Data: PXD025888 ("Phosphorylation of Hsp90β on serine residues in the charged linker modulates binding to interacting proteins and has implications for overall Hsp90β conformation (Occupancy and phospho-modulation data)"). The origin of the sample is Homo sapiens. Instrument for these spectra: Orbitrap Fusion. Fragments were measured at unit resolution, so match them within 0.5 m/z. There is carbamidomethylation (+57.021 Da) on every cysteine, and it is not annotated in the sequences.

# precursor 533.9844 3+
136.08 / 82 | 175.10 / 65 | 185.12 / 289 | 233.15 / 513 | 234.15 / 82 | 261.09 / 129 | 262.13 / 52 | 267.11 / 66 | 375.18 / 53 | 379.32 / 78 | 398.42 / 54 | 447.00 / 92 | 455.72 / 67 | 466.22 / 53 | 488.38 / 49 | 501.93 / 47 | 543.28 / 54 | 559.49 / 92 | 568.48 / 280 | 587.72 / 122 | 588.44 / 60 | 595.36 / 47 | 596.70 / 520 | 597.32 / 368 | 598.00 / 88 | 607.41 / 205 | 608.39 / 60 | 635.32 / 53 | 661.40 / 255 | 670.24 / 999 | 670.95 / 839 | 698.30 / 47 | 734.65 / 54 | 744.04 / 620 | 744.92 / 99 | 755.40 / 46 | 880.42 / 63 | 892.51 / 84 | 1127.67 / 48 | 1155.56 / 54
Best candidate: LFFGPQHR[+10.0083]PVILR[+10.0083] [almost certain, 99%]
Mods: a heavy SILAC label on R8 and a heavy SILAC label on R13
Elemental formula: C64[13C]12H118N14[15N]8O15
Bond coverage: 8 of 12
Species: Homo sapiens
Order not shown by the fragments: P5-Q6, H7-R8, P9-V10
Fragment annotation: 670.24 is y(11)++; 744.04 is y(12)++; 596.70 is y(10)++; 233.15 is a(2); 185.12 is y(1); 568.48 is y(9)++; 607.41 is y(5); 261.09 is b(2); 455.72 is y(7)++; 608.39 is y(5) M+1; 398.42 is y(10)+++; 488.38 is b(8)-H2O++; 595.36 is b(10)++